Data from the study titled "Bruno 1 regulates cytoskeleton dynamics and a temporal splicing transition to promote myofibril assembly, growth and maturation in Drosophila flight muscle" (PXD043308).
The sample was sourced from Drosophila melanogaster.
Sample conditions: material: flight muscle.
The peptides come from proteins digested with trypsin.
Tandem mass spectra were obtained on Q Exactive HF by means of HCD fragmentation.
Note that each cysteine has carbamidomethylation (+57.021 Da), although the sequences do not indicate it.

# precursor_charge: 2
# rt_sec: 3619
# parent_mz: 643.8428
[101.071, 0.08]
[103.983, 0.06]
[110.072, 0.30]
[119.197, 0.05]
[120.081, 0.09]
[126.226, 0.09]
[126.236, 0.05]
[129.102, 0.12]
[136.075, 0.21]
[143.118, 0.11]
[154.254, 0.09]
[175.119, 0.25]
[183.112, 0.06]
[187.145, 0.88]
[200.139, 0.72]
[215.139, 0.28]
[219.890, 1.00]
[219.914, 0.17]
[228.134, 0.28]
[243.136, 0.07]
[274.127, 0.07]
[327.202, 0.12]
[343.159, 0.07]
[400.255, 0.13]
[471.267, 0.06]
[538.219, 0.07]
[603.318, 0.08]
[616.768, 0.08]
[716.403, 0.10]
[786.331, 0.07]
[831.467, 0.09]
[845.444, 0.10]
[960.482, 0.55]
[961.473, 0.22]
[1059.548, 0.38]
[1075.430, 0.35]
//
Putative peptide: NLVDELNSINR (90%)
Modifications: none
Share of listed intensity explained: 28%
Source protein: Combover, isoform A (cmb, Q9VU76)
Position in protein: 457-467
Taxon: Drosophila melanogaster
Order taken from the database: N1-L2, N7-N10
Assignments: a2 = 200.139, y9 = 1059.548, b2 = 228.134, y1 = 175.119, b3 = 327.202, y7 = 845.444, y6 = 716.403, y5 = 603.318, y4-H2O = 471.267